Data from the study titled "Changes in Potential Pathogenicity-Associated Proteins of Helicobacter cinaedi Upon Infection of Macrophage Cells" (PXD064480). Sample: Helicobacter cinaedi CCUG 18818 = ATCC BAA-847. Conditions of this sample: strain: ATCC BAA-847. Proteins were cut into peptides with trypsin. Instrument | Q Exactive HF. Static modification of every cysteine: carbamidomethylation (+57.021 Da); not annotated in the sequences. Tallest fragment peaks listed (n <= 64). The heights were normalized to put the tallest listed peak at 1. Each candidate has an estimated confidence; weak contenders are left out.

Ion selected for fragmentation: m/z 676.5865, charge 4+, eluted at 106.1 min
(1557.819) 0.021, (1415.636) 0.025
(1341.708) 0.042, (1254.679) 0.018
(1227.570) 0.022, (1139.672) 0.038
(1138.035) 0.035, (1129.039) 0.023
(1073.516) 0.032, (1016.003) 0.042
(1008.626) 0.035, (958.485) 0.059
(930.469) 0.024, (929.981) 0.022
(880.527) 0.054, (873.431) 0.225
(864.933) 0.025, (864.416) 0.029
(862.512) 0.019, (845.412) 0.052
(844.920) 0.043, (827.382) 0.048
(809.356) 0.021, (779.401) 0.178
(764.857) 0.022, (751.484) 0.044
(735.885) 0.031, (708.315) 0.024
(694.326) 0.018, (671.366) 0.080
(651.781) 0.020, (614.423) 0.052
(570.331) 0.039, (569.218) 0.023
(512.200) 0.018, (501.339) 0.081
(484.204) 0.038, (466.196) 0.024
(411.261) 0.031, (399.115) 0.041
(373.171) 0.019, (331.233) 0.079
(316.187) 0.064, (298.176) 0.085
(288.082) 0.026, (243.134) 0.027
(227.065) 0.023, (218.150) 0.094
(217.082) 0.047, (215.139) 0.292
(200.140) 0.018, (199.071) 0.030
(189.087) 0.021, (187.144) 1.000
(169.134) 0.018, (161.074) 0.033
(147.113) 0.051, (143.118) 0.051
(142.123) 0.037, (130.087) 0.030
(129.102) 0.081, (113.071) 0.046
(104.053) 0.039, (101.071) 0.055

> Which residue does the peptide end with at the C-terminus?
K (lysine).

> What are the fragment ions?
104.053 M immonium; 129.102 y1-H2O; 130.087 y1-NH3; 147.113 y1; 187.144 a2; 189.087 int. SE-CO; 199.071 int. SE-H2O; 200.140 y2-H2O; 215.139 b2; 217.082 int. SE; 218.150 y2; 243.134 int. IE; 288.082 int. DN[Deamidated]G; 298.176 b3-H2O; 316.187 b3; 331.233 y3; 411.261 b4-H2O; 501.339 y5; 570.331 y10(2+); 614.423 y6; 671.366 y12(2+); 735.885 y13(2+); 751.484 y7; 779.401 y14(2+); 827.382 b8-H2O; 844.920 y15(2+); 862.512 y8-H2O; 864.416 y16-H2O(2+); 873.431 y16(2+); 880.527 y8; 929.981 y17(2+); 958.485 b9; 1008.626 y9; 1016.003 y19(2+); 1073.516 y20(2+); 1129.039 y21-H2O(2+); 1138.035 y21(2+); 1139.672 y10; 1254.679 y11; 1341.708 y12; 1557.819 y14

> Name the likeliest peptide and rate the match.
TLTIEDN[Deamidated]GIGMSESDMKEHLGIIAK
Confidence: probable

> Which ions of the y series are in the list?
y1, y2, y3, y5, y6, y7, y8, y9, y10, y11, y12, y13, y14, y15, y16, y17, y19, y20 and y21.